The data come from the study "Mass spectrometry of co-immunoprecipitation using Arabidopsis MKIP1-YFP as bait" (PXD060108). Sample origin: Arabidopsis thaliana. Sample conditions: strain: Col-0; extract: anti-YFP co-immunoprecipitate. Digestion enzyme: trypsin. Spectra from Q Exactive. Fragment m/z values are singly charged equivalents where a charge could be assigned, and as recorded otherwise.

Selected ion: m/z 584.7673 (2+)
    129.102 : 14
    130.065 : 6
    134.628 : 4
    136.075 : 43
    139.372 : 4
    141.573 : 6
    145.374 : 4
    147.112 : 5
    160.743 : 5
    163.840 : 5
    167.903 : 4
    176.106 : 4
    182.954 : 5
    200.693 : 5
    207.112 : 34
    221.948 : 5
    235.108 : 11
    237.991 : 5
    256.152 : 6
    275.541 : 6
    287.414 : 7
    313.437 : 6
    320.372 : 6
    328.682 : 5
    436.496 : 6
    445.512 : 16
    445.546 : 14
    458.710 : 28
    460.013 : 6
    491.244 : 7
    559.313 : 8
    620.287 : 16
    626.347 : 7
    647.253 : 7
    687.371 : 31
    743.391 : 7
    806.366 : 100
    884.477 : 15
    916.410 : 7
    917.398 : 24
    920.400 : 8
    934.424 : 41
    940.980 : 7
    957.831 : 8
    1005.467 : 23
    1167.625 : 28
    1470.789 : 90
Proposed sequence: YAQWEESQK
Estimated confidence: 99%
Molecular formula: C52H73N13O18; Theoretical neutral mass: 1167.5197 Da; Intensity explained: 50%; Order not shown by the fragments: E6-Q8
Interpreted peaks:
| m/z | ion |
|---|---|
| 147.11 | y1 |
| 491.24 | y4 |
| 620.29 | y5 |
| 806.37 | y6 |
| 934.42 | y7 |
| 1005.47 | y8 |
| 235.11 | b2 |
| 129.10 | y1-18 |
| 916.41 | y7-18 |
| 917.40 | y7-17 |
| 458.71 | y7-18^2 |
| 207.11 | a2 |
| 136.08 | Y immonium |